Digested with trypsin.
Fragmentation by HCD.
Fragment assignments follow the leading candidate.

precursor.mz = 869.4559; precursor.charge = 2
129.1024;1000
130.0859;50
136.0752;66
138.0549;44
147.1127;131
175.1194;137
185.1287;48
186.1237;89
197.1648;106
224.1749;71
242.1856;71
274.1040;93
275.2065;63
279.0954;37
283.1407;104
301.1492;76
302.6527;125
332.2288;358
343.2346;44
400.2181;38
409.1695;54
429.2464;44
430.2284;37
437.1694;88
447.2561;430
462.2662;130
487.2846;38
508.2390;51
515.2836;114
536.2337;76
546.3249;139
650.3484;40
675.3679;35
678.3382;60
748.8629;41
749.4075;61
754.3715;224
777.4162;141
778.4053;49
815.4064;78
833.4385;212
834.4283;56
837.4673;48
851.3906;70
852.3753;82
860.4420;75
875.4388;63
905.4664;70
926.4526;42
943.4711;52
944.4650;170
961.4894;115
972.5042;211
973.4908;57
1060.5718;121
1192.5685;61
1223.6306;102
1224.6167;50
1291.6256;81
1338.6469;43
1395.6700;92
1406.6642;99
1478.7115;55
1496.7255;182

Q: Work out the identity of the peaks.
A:
147.1127 y_1 +K
275.2065 y_2 +K
332.2288 y_3 +G
447.2561 y_4 +N(deam)
546.3249 y_5 +V
675.3679 y_6 +E
833.4385 y_8 +GT
961.4894 y_9 +Q
1060.5718 y_10 +V
1223.6306 y_11 +Y
1338.6469 y_12 +D
1395.6700 y_13 +G
1496.7255 y_14 +T
748.8629 y_14++
242.1856 b_2 +KI
343.2346 b_3 +T
515.2836 b_5 +GD
678.3382 b_6 +Y
777.4162 b_7 +V
905.4664 b_8 +Q
1192.5685 b_11 +GTE
1406.6642 b_13 +VN(deam)
129.1024 y_1-H2O
130.0859 y_1-NH3
429.2464 y_4-H2O
430.2284 y_4-NH3
943.4711 y_9-H2O
1478.7115 y_14-H2O
224.1749 b_2-H2O
944.4650 b_9-H2O
487.2846 a_5
650.3484 a_6
860.4420 precursor-H2O++
186.1237 internal-GK
274.1040 internal-TGD
279.0954 internal-DY
301.1492 internal-N(deam)GK
400.2181 internal-VN(deam)GK
437.1694 internal-TGDY
136.0752 imm Y

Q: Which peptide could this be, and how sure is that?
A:
1. KITGDYVQGTEVN(deam)GKK	0.99

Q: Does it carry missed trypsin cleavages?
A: 2 missed: after K1 and K15.

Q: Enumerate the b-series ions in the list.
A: b2, b3, b5, b6, b7, b8, b11 and b13.

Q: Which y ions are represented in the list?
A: y1, y2, y3, y4, y5, y6, y8, y9, y10, y11, y12, y13 and y14.